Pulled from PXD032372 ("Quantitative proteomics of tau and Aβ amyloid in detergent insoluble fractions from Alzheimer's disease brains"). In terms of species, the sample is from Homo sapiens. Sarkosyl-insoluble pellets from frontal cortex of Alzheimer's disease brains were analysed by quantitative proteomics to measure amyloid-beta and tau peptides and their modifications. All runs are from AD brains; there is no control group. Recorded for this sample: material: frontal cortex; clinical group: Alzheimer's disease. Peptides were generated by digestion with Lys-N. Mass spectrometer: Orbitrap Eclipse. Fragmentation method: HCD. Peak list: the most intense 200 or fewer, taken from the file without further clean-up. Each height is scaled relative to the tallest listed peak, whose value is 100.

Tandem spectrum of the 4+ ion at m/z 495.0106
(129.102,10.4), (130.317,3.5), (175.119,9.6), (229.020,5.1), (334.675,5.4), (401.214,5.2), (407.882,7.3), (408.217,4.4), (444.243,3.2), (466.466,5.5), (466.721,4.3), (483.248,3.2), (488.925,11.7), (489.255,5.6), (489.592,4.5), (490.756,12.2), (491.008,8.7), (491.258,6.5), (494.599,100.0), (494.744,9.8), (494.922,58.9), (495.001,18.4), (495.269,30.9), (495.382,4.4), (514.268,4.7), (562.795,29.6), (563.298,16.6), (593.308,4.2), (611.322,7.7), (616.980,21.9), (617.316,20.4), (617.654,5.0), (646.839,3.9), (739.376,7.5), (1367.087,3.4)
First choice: KAERAEAPPAGAERAAPER [90%]
Error: -2.8 ppm; Intensity explained: 39%; Bonds covered: 8 of 18; Protein: CRACD-like protein (CRACDL, Q6NV74); Position in protein: 541-559; Taxon: Homo sapiens; Measured neutral mass: 1976.013 Da; Order taken from the database: E3-E6, A10-A16, P17-E18
Fragment matches: 175.119 = y1+; 334.675 = b6-NH3++; 401.214 = y3+; 407.882 = y12+++; 408.217 = y12+++ isotope; 490.756 = prec-NH3++++; 491.008 = prec-NH3++++ isotope; 491.258 = prec-NH3++++ 2nd isotope; 514.268 = y10++; 562.795 = y11++; 563.298 = y11++ isotope; 593.308 = y17+++; 611.322 = y12++; 616.980 = y18+++; 617.316 = y18+++ isotope; 617.654 = y18+++ 2nd isotope; 646.839 = y13++; 739.376 = b7-NH3+